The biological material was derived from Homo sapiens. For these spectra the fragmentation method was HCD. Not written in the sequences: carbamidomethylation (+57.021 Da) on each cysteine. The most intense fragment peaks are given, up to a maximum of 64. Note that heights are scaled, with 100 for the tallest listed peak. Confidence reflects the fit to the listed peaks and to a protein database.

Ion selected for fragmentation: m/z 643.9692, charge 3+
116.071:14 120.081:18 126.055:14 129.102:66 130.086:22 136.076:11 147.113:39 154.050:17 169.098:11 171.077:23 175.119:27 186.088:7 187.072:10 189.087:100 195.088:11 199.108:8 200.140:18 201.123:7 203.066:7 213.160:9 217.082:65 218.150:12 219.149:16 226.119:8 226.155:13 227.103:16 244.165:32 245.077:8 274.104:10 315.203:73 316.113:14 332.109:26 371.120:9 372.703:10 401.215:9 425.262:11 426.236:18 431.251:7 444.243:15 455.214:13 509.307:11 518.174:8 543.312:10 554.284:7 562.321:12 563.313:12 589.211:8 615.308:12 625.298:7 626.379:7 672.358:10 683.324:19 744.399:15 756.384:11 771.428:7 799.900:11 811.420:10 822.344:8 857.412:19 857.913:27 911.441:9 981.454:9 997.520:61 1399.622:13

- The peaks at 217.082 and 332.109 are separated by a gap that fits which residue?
  A residue mass of 115.027, that of aspartate (D), matches the observed gap of 115.027.

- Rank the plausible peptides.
  SEDSGEEAKPEVEVEPAK
Estimated confidence: 99%

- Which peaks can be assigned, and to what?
  189.087 [a2] | 315.203 [y3] | 129.102 [y1-H2O] | 217.082 [b2] | 997.520 [y9] | 147.113 [y1] | 857.913 [y16^2+ 13C] | 332.109 [b3] | 130.086 [y1-NH3] | 683.324 [int. PEVEVE] | 857.412 [y16^2+] | 426.236 [y4-H2O] | 200.140 [y2-H2O] | 227.103 [int. PE] | 444.243 [y4] | 316.113 [int. GEE] | 226.155 [int. KP] | 455.214 [int. PEVE] | 218.150 [y2] | 563.313 [y10^2+] | 799.900 [y15^2+] | 756.384 [y14^2+] | 169.098 [int. PA] | 672.358 [y6] | 274.104 [int. SGE] | 543.312 [y5] | 187.072 [int. GE] | 245.077 [int. ED] | 199.108 [int. PE-CO] | 771.428 [y7] | 554.284 [int. PEVEV] | 201.123 [y2-NH3] | 203.066 [int. DS]

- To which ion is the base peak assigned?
  m/z 189.087 is labelled a2, which refers to the first 2 residues (SE), charge 1+, minus CO.

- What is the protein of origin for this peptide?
  Rho guanine nucleotide exchange factor 10-like protein (ARHGEF10L, Q9HCE6), residues 178 to 195.